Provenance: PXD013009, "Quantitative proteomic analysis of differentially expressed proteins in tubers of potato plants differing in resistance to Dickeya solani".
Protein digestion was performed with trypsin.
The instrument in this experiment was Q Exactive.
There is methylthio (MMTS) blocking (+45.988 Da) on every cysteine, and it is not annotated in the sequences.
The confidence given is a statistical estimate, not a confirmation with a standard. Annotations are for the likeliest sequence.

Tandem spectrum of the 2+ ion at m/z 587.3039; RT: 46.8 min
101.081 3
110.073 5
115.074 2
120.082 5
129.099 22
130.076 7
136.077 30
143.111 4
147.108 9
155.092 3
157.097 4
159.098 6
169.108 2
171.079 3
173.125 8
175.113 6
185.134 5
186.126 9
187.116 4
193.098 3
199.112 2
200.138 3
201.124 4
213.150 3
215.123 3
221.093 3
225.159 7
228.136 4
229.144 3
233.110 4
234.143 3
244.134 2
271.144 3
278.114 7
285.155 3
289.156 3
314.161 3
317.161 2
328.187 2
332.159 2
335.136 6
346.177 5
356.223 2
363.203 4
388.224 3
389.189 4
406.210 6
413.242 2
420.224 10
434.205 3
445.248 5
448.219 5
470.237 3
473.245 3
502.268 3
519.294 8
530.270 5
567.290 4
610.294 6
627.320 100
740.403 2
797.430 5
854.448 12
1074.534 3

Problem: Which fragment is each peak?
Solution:
- y3 +GGR, 289.16
- y5 +PS, 473.25
- y6 +G, 530.27
- y7 +P, 627.32
- y7++, 314.16
- y8 +I, 740.40
- y9 +G, 797.43
- y10 +G, 854.45
- y12 +GY, 1074.53
- b2 +VG, 157.10
- b5 +YGG, 434.21
- y7-NH3, 610.29
- a5, 406.21
- internal-GY-CO, 193.10
- internal-GY, 221.09
- internal-GGI, 228.14
- internal-GYG, 278.11
- internal-GYGG, 335.14
- Y immonium, 136.08

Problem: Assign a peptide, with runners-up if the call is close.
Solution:
1. VGYGGIPGPSGGR, probability 99%